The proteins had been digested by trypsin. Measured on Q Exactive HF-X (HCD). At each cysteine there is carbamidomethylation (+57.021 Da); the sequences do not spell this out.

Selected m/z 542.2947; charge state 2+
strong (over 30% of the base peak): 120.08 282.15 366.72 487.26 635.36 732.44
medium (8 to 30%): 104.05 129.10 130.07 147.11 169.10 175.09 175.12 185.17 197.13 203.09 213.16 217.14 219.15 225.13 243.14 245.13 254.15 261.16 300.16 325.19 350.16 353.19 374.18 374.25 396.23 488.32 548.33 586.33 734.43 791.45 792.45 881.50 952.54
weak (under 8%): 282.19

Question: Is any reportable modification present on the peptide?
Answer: None.

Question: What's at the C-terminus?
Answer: The residue is arginine (R).

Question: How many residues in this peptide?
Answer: 9 residues.

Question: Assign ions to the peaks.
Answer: 104.05 immonium M | 120.08 immonium F | 175.09 a_2 | 175.12 y_1 | 203.09 b_2 | 350.16 b_3 | 548.33 y_4 | 635.36 y_5 | 734.43 y_6 | 881.50 y_7 | 952.54 y_8

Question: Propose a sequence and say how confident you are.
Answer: MAFVSYLPR, firm